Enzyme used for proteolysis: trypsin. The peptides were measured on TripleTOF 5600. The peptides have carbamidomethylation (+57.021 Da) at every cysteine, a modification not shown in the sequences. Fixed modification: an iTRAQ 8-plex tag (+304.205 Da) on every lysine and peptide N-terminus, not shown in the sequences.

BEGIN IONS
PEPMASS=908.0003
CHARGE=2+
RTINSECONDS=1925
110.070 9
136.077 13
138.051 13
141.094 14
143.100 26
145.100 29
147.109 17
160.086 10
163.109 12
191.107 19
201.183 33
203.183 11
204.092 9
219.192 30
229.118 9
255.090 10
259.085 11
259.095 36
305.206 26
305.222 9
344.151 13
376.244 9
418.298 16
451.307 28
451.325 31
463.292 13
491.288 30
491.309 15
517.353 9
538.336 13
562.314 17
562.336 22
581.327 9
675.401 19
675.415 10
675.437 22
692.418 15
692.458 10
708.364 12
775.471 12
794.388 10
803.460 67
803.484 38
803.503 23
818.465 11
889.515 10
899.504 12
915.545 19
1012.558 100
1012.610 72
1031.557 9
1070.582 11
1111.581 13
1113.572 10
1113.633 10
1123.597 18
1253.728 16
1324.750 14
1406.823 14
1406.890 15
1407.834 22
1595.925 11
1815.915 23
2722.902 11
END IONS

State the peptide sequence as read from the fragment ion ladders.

Taking the precursor at m/z 908.0003 with its charge of 2+, we get a neutral mass of 1813.986 Da.

With water plus a proton (19.018) as the starting point, the y ladder from the C-terminus reads:
y1 451.325: +432.307 = K(+304.21)
y? 818.465: +367.140 = unidentified residues
y? 1012.558: +194.093 = possibly G + H, or P + P (order not shown)
y? 1324.750: +312.192 = a mass that would fit R + R
Spacing between the final y ion and MH+: 490.24 = W with the terminal +304.21

The b ions, taken from the N-terminus, build up from a proton (1.007):
b1 491.288: +490.281 = W with the terminal +304.21
b2 562.336: +71.048 = A
b3 675.415: +113.079 = L/I
b4 803.460: +128.045 = Q

Result: WALQ[194.093][367.140]K, incomplete where a mass is shown. L = Leu or Ile.

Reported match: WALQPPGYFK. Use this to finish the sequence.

PP weighs 194.106, for the gap of 194.093.
GYF weighs 367.153, for the gap of 367.140.
Total: 1814.034 Da calculated, 1813.986 Da from the precursor.

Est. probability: 99%
Marked peaks: y1 = 451.325, y4 = 818.465, y6 = 1012.558, y8 = 1253.728, y9 = 1324.750, b1 = 491.288, b2 = 562.336, b3 = 675.415, b4 = 803.460, y7-NH3 = 1123.597, y7-NH3^2+ = 562.314, a1 = 463.292, a4 = 775.471, parent-NH3^2+ = 899.504, Imm-Y = 136.077